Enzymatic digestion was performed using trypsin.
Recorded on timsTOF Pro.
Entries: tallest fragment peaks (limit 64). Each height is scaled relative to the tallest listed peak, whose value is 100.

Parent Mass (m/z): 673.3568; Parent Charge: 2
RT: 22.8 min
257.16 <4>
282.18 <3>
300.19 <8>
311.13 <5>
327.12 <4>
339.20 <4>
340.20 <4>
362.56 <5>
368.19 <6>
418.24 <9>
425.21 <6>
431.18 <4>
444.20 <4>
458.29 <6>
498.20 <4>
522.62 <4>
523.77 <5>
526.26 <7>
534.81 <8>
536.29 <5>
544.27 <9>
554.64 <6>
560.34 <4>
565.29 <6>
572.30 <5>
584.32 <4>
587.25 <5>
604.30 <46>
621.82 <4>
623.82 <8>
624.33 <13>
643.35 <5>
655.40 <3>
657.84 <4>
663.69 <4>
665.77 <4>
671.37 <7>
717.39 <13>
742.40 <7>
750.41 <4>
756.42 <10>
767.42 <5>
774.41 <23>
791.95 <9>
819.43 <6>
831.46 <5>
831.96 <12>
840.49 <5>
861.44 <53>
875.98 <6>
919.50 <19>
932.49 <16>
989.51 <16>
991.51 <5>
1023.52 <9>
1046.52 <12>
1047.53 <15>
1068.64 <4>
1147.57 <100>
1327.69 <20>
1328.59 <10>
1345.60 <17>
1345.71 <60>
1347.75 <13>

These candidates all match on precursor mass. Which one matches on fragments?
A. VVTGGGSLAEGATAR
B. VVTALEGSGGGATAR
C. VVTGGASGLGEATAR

Selected: C, VVTGGASGLGEATAR. Matched b and y ions by option: 11 for A, 6 for B and 14 for C.

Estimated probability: 0.99
Ions assigned: 418.24 -> y(4), 604.30 -> y(6), 717.39 -> y(7), 774.41 -> y(8), 861.44 -> y(9), 932.49 -> y(10), 989.51 -> y(11), 1046.52 -> y(12), 523.77 -> y(12)(2+), 1147.57 -> y(13), 623.82 -> y(14)(2+), 300.19 -> b(3), 572.30 -> b(7), 742.40 -> b(9), 565.29 -> y(13)-H2O(2+), 282.18 -> b(3)-H2O, 339.20 -> b(4)-H2O, 1345.71 -> p, 1047.53 -> y(12) iso1